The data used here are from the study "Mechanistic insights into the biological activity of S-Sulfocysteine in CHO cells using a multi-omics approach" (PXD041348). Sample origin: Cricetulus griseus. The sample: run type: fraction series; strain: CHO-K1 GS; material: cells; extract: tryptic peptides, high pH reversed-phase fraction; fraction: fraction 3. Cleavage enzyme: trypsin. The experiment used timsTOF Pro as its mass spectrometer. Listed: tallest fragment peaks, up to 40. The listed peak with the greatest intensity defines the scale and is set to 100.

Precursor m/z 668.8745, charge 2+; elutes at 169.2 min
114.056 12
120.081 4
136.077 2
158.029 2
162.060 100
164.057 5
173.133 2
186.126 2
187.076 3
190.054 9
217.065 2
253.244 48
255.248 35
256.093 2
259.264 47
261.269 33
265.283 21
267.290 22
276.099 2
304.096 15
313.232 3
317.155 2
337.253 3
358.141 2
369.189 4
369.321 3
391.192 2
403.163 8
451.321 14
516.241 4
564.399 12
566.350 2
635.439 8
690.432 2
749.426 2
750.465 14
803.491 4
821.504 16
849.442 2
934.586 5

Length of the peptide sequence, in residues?
The peptide has 9 residues.

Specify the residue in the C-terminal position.
That is lysine (K).

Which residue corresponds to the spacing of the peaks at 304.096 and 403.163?
The spacing comes out at 99.067. That corresponds to valine (V), residue mass 99.068.

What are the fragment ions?
451.321  y1+ +K(+304.21)
564.399  y2+ +L
635.439  y3+ +A
750.465  y4+ +D
821.504  y5+ +A
934.586  y6+ +L
190.054  b1+ +(+42.01)-M(+15.99)
304.096  b2+ +N
403.163  b3+ +V
516.241  b4+ +L
803.491  y5-H2O+
162.060  a1+
276.099  a2+

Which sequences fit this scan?
  (+42.01)-M(+15.99)NVLADALK(+304.21) | 0.99

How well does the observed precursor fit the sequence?
-3.6 ppm, based on a calculated m/z of 668.8769.